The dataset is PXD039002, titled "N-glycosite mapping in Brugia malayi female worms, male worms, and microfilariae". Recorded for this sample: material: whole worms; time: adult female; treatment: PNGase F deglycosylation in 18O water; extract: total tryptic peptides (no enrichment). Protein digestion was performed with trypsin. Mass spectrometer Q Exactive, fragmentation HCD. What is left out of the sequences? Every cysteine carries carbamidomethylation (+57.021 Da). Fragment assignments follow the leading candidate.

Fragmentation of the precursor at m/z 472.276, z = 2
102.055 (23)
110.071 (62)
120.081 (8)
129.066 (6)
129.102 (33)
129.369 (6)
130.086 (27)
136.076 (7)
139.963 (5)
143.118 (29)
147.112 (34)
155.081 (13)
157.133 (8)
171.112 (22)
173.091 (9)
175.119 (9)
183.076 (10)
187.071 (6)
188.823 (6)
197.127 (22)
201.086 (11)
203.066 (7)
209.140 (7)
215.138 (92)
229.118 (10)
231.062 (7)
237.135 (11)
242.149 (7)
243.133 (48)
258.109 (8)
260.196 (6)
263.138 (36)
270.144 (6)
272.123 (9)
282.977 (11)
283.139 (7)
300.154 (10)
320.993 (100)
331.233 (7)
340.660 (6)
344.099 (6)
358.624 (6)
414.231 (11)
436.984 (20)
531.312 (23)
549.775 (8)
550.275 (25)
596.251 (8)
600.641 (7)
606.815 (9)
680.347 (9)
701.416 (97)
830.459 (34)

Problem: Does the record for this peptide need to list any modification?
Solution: No modifications to list.

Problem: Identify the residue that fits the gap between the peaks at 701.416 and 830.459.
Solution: A residue mass of 129.043, that of glutamate (E), matches the observed gap of 129.043.

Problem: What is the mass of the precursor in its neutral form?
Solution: 942.537 Da, the result of (m/z minus 1.00728) times 2.

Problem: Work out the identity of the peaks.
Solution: 147.112 y1 +K, 260.196 y2 +L, 331.233 y3 +A, 531.312 y5 +EA, 701.416 y7 +GI, 830.459 y8 +E, 243.133 b2 +LE, 300.154 b3 +G, 129.102 y1-18, 130.086 y1-17, 215.138 a2, 272.123 internal-EAA, 102.055 immonium E

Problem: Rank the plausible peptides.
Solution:
- LEGIEAALK 0.99

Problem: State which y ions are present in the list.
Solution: y1, y2, y3, y5, y7 and y8.

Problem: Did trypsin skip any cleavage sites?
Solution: The peptide contains none.